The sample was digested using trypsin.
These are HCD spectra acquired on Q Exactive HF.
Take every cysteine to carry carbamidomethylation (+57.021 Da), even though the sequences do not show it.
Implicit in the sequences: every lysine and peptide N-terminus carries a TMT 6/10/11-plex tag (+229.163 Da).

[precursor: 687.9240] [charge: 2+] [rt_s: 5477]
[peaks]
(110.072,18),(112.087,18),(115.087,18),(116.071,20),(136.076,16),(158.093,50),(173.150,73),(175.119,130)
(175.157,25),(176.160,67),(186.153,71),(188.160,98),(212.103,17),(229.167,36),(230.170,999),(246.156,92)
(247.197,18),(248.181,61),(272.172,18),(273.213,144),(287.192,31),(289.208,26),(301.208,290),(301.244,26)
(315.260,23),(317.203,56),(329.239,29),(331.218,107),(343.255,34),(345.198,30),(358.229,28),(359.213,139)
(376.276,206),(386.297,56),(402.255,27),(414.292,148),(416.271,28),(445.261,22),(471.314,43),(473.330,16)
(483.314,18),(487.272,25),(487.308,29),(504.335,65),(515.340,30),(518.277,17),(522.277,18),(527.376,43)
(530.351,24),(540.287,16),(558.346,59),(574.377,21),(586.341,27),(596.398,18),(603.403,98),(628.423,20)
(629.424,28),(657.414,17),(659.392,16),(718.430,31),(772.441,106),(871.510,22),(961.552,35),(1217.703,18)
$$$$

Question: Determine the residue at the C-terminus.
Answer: Lysine (K).

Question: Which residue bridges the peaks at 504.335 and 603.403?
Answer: Observed 99.068, residue mass 99.068, matched to valine (V).

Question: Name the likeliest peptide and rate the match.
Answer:
1) AIGSVDVQK - 99%

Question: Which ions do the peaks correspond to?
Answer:
intact tag 230.170
a1 273.213
b1 301.208
y1 376.276
a2 386.297
b2 414.292
b3 471.314
y2-NH3 487.308
y2 504.335
a4 530.351
b4 558.346
y3 603.403
b5 657.414
y4 718.430
b6 772.441
b7 871.510
y7 961.552